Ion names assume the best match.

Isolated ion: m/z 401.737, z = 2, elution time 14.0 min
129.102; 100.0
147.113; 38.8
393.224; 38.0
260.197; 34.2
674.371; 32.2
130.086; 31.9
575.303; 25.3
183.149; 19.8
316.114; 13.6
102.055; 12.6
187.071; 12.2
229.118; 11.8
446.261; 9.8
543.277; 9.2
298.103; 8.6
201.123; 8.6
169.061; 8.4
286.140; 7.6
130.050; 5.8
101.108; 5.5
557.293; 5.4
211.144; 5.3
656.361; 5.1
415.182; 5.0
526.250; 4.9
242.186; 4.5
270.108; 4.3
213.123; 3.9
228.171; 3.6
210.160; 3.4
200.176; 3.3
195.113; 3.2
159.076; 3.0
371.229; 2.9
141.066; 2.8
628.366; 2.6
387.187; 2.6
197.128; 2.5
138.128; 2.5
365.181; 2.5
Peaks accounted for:
y1-H2O+ 129.102
y1+ 147.113
precursor-NH3++ 393.224
y2+ 260.197
y6+ 674.371
y1-NH3+ 130.086
y5+ 575.303
internal EGE 316.114
imm(E) 102.055
internal EG 187.071
internal VE 229.118
y4+ 446.261
b5+ 543.277
internal EGE-H2O 298.103
internal VE-CO 201.123
internal EG-H2O 169.061
internal VEG 286.140
a1+ 101.108
y5-H2O+ 557.293
b2-NH3+ 211.144
b6+ 656.361
internal VEGE 415.182
b5-NH3+ 526.250
y2-H2O+ 242.186
b2+ 228.171
b2-H2O+ 210.160
a2+ 200.176
internal EG-CO 159.076
y3-H2O+ 371.229
a6+ 628.366
ID: KVEGELK, about even; alternatively KVEGEIK, about even
The I/L forms fit the peaks equally well.

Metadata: Organism of origin: Brugia malayi. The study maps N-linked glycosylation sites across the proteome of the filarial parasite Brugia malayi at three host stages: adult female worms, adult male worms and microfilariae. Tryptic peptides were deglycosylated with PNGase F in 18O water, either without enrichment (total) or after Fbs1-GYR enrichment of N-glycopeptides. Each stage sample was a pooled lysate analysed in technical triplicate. Sample details: material: whole worms; time: adult male; treatment: PNGase F deglycosylation in 18O water; extract: total tryptic peptides (no enrichment). Proteolysis was carried out with trypsin. The peptides were measured on Q Exactive.